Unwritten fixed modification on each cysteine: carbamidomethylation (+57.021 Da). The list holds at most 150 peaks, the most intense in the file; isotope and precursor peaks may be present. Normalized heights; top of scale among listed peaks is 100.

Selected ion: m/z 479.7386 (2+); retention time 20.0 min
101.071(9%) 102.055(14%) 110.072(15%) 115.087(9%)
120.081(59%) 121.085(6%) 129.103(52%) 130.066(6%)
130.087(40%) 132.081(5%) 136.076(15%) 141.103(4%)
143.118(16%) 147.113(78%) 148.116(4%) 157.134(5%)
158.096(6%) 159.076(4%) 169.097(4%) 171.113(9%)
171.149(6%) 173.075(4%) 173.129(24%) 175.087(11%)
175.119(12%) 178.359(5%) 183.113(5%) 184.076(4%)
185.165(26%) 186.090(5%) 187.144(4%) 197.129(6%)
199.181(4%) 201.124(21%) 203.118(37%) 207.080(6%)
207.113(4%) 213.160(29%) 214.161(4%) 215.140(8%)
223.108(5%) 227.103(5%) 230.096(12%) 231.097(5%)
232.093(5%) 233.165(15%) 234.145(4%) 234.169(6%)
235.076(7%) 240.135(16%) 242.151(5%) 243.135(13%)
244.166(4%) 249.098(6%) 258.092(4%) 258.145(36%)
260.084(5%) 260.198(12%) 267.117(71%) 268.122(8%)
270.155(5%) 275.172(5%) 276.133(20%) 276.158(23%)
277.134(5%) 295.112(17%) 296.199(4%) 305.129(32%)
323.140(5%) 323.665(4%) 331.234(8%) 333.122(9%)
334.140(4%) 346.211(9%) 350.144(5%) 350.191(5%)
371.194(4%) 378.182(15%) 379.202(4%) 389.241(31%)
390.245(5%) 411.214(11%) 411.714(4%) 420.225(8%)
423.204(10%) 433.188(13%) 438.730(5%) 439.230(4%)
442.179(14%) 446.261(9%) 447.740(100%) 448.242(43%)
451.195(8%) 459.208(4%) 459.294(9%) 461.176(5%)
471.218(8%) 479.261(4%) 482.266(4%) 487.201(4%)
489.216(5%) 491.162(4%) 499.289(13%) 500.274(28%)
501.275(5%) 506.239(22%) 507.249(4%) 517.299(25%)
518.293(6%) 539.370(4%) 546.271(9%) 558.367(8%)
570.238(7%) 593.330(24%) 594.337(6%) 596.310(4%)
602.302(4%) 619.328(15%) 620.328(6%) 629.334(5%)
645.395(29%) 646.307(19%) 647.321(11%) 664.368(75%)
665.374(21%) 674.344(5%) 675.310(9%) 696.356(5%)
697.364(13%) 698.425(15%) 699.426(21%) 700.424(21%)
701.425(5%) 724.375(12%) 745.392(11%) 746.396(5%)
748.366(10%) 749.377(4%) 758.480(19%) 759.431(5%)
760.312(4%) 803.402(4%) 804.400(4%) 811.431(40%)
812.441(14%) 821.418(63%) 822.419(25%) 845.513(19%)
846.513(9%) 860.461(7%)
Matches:
1) M[+15.9949]FFQIEK (prob. 99%)
Modified residues: oxidation on M1
Formula: C45H67N9O12S
Bond coverage: 6 of 6
Protein match: Plasmid-related protein (VC_0490, Q9KUM5)
Protein's organism: Vibrio cholerae
Observed mass: 957.463 Da
Residues whose order the peaks leave open: none
What each peak is: 447.740 (parent-CH4SO++); 147.113 (y1); 664.368 (y5); 267.117 (a2); 120.081 (immonium F); 129.103 (y1-H2O); 448.242 (parent-CH4SO++ iso1); 130.087 (y1-NH3); 811.431 (y6); 258.145 (y2-H2O); 389.241 (y3); 500.274 (y4-NH3); 517.299 (y4); 276.158 (y2); 506.239 (b4-CH4SO); 665.374 (y5 iso1); 295.112 (b2); 619.328 (b5-CH4SO); 378.182 (b3-CH4SO); 812.441 (y6 iso1); 102.055 (immonium E); 442.179 (b3); 499.289 (y4-H2O); 423.204 (int(FFQ)); 748.366 (b6-CH4SO); 101.071 (immonium Q); 268.122 (a2 iso1); 570.238 (b4); 121.085 (immonium F iso1); 620.328 (b5-CH4SO iso1); 390.245 (y3 iso1); 501.275 (y4-NH3 iso1); 371.194 (int(QIE)); 148.116 (y1 iso1)

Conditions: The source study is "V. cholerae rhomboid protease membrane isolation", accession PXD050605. Sample from Vibrio cholerae O1 biovar El Tor str. N16961. Digestion enzyme: trypsin. Instrument for these spectra: Orbitrap Fusion Lumos.